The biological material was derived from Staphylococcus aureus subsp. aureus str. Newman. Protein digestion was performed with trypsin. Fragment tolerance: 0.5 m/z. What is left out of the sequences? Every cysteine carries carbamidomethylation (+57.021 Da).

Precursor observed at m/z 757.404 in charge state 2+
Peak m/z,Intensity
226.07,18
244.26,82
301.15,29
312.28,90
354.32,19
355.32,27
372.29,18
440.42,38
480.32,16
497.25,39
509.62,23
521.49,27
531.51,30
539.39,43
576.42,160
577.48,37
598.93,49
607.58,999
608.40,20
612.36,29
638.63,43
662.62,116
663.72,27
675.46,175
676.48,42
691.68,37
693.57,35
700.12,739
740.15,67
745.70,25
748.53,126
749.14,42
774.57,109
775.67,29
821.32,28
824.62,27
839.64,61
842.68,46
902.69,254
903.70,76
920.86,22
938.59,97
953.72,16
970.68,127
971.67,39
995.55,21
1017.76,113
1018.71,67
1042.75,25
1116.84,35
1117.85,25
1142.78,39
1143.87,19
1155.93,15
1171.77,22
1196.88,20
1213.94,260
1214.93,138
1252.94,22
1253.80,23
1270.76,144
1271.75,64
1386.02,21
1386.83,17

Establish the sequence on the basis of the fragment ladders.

Neutral mass 1512.793 Da (precursor m/z 757.404, 2+).

With water plus a proton (19.018) as the starting point, the y ladder from the C-terminus reads:
y2 244.26: +225.24 = a gap that may be K/Q + P (this step gives no order)
y3 372.29: +128.03 = K/Q
y5 576.42: +204.13 = a gap that may be F + G, or G + M(+15.99) (this step gives no order)
y6 675.46: +99.04 = V
y7 774.57: +99.11 = V
y8 902.69: +128.12 = K/Q
y9 1017.76: +115.07 = D
y10 1116.84: +99.08 = V
y11 1213.94: +97.10 = P
Remainder from the last y ion to MH+: 299.86 = a gap that may be H + Y, or N + W (this step gives no order)

b series, reading in from the N-terminus, initial value a proton (1.007):
b 301.15: +300.14 = a gap that may be H + Y, or N + W (this step gives no order)
b 497.25: +196.10 = a gap that may be P + V (this step gives no order)
b 612.36: +115.11 = D
b 839.64: +227.28 = a gap that may be A + R, or K/Q + V, or L/I + N (this step gives no order)
b 938.59: +98.95 = V
b 995.55: +56.96 = G
b 1142.78: +147.23 = F
b 1270.76: +127.98 = K/Q
MH+ minus water minus the last b ion: 225.03 = a gap that may be K/Q + P (this step gives no order)

Putting the steps together: [300.14 Da]PVD(K/Q)VVGF(K/Q)[225.24 Da]. This is not a full sequence.

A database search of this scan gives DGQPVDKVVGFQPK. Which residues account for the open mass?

Gap 300.14 -> DGQ (300.107)
Gap 225.24 -> PK (225.148)
Peptide mass: 1512.794 Da (calculated).

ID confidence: 0.99
Peak annotations: {"y2": 244.26, "y3": 372.29, "y5": 576.42, "y6": 675.46, "y7": 774.57, "y8": 902.69, "y9": 1017.76, "y9²⁺": 509.62, "y10": 1116.84, "y11": 1213.94, "y11²⁺": 607.58, "y13²⁺": 700.12, "b3": 301.15, "b5": 497.25, "b6": 612.36, "b8": 839.64, "b9": 938.59, "b10": 995.55, "b11": 1142.78, "b12": 1270.76, "y3-H2O": 354.32, "y3-NH3": 355.32, "y12-H2O²⁺": 662.62, "b5-NH3": 480.32, "b12-NH3": 1253.80, "p-H2O²⁺": 748.53, "y5 13C": 577.48, "y6 13C": 676.48, "y7 13C": 775.67, "y8 13C": 903.70, "y9 13C": 1018.71, "y10 13C": 1117.85, "b11 13C": 1143.87, "y11 13C": 1214.93, "b12 13C": 1271.75}